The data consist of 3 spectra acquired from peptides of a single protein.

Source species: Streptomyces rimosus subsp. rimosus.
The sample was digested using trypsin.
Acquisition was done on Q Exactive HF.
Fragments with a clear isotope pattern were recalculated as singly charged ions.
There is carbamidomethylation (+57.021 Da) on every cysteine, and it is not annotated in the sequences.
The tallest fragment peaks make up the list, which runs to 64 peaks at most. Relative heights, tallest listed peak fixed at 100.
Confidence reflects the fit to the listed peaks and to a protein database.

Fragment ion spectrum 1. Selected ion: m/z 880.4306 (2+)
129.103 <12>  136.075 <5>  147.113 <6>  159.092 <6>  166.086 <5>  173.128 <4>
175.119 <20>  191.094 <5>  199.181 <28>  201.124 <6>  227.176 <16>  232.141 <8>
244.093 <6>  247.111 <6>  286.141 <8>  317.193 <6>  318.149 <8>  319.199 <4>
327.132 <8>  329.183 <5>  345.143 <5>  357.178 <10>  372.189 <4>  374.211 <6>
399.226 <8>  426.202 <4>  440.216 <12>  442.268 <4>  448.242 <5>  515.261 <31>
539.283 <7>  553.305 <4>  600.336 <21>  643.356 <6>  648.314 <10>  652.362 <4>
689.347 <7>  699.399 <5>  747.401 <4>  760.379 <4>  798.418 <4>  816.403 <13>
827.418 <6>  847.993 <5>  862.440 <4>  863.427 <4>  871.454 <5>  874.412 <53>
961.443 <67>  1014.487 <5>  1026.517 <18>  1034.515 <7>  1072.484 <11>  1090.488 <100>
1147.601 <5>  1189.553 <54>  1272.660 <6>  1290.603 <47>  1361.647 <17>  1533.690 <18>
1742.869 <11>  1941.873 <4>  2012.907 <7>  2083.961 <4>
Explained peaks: [(175.12, "y1"), (317.19, "y3"), (648.31, "y6"), (874.41, "y8"), (961.44, "y9"), (1090.49, "y10"), (1189.55, "y11"), (1290.60, "y12"), (1361.65, "y13"), (1533.69, "y15"), (227.18, "b2"), (399.23, "b4"), (1072.48, "y10-H2O"), (553.31, "b6-H2O"), (652.36, "b7-H2O"), (199.18, "a2"), (173.13, "internal-TV-CO"), (201.12, "internal-TV"), (244.09, "internal-GDA"), (286.14, "internal-LGD"), (345.14, "internal-GDAT"), (357.18, "internal-LGDA")]
Assignment: LLGDATVESPEMAEAAR (high, 99%)

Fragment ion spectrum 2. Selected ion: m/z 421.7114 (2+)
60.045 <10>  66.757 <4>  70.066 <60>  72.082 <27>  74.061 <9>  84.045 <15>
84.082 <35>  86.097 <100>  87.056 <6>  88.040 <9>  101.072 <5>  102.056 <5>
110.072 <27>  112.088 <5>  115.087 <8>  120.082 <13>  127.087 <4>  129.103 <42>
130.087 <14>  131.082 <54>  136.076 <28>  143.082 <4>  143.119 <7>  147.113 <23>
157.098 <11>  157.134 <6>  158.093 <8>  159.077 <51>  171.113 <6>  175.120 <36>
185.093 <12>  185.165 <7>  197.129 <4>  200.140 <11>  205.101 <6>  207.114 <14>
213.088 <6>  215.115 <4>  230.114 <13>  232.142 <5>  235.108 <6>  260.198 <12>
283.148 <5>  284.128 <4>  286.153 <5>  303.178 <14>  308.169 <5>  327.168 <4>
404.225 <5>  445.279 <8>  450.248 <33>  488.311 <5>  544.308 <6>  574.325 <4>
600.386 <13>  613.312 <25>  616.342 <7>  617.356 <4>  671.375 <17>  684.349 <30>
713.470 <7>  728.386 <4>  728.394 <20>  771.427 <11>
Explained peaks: [(175.12, "y1"), (232.14, "y2"), (303.18, "y3"), (450.25, "y4"), (613.31, "y5"), (684.35, "y6"), (159.08, "b2"), (230.11, "b3"), (158.09, "y1-NH3"), (215.12, "y2-NH3"), (286.15, "y3-NH3"), (60.05, "a1"), (131.08, "a2"), (112.09, "immonium R-NH3"), (120.08, "immonium F"), (136.08, "immonium Y")]
Assignment: SAAYFAGR (high, 99%)

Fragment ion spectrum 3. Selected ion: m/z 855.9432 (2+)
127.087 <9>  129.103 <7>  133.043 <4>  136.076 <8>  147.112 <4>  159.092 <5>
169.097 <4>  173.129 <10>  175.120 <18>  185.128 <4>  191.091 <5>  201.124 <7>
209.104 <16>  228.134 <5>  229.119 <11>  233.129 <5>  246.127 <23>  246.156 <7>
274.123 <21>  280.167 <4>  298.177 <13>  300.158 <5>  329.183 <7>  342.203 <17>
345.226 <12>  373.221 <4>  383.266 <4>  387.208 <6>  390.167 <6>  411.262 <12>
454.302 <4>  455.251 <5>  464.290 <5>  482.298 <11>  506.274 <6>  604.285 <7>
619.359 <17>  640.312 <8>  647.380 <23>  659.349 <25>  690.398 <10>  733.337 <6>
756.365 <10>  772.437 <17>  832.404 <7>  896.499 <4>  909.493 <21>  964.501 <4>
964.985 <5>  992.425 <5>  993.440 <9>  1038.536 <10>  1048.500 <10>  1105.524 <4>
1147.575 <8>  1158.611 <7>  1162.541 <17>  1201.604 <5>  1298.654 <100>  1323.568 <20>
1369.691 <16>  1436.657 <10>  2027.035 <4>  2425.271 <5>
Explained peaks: [(175.12, "y1"), (246.16, "y2"), (345.23, "y3"), (659.35, "y7"), (772.44, "y8"), (909.49, "y9"), (455.25, "y9++"), (1038.54, "y10"), (1201.60, "y11"), (1298.65, "y12"), (1369.69, "y13"), (229.12, "b2"), (342.20, "b3"), (201.12, "a2"), (169.10, "internal-AP"), (185.13, "internal-LA"), (300.16, "internal-DLA"), (390.17, "internal-PYE"), (640.31, "internal-PYEHL"), (136.08, "immonium Y")]
Assignment: LDLAPYEHLGAADVAR (high, 99%)

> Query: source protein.
SalK (SRIMR7_05920, A0ABY3YUM4).

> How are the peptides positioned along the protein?
SAAYFAGR (45-52), LLGDATVESPEMAEAAR (107-123), LDLAPYEHLGAADVAR (249-264).

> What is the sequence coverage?
The protein has 290 residues and they cover 41 of them (14%).